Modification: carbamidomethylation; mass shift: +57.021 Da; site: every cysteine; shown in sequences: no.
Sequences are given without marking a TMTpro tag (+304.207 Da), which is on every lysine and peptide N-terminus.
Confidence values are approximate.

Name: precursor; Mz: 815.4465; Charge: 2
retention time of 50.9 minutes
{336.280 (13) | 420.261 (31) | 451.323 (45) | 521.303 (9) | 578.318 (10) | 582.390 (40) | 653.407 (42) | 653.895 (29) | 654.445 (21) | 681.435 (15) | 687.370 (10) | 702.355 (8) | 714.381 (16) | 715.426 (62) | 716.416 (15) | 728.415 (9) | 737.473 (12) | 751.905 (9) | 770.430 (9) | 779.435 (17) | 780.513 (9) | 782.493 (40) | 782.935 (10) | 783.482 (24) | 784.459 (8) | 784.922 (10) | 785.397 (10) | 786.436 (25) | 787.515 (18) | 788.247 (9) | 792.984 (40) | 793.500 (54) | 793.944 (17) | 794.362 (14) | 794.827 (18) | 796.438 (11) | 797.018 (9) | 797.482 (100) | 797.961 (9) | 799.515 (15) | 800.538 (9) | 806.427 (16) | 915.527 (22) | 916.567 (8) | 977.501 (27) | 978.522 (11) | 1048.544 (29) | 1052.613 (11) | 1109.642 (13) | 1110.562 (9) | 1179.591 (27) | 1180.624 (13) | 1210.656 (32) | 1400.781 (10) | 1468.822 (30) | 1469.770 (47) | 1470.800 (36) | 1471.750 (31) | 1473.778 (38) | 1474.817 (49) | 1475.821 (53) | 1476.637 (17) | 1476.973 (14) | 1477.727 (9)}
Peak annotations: 451.32 is y1; 653.41 is y3; 915.53 is y5; 1052.61 is y6; 1109.64 is y7; 1210.66 is y8; 420.26 is b1; 521.30 is b2; 578.32 is b3; 977.50 is b6; 1048.54 is b7; 1179.59 is b8; 796.44 is b5-H2O; 806.43 is precursor-H2O²⁺
Best match: DTGHVYAMK (confidence 0.99)
Modifications: only the fixed ones
Chemical formula: C60[13C]14H118N14[15N]4O20S
Precursor error: -3.5 ppm
From protein: Serine/threonine-protein kinase 38 (STK38, Q15208)
Species: Homo sapiens
Neutral mass: 1628.878 Da
Order taken from the database: V5-Y6

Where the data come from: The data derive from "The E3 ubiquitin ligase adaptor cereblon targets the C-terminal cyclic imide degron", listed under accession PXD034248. Sample species: Homo sapiens. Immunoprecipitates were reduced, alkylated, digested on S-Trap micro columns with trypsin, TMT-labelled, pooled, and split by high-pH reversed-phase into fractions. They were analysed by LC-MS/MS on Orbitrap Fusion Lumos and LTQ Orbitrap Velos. Proteins were digested with trypsin. Frag. method: CID.